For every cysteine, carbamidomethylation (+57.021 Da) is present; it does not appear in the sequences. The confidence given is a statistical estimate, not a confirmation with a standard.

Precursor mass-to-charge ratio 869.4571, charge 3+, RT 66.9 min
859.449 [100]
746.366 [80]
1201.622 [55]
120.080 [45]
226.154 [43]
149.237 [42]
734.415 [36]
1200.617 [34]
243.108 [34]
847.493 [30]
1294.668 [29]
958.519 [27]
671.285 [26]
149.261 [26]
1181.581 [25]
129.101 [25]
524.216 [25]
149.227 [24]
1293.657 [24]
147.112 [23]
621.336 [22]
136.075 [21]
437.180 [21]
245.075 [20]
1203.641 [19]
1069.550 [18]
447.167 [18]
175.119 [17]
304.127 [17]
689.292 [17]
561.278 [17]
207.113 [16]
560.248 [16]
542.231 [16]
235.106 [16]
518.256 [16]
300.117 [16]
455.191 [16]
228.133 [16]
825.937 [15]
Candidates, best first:
- TTDELPKPSPNLINQVIGQDEAVK, 0.90
Calculated monoisotopic mass: 2605.3599 Da
Mass error: -4.0 ppm
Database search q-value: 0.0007
Observed mass: 2605.349 Da
Ions assigned: y(8)+ 859.45, y(7)+ 746.37, y(11)+ 1200.62, b(12)+ iso1 1294.67, y(9)+ 958.52, y(1)-H2O+ 129.10, b(12)+ 1293.66, y(1)+ 147.11, PKPSPN internal 621.34, y(10)-NH3+ 1069.55, b(4)+ 447.17, y(5)+ 561.28, b(5)+ 560.25, b(3)-H2O+ 300.12

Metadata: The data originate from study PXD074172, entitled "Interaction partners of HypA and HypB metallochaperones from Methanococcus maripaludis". The sample was obtained from Methanococcus maripaludis. Recorded for this sample: material: Strep-Tactin affinity-purified protein complexes. Protease for the digest: trypsin. Which instrument? Orbitrap Fusion Lumos.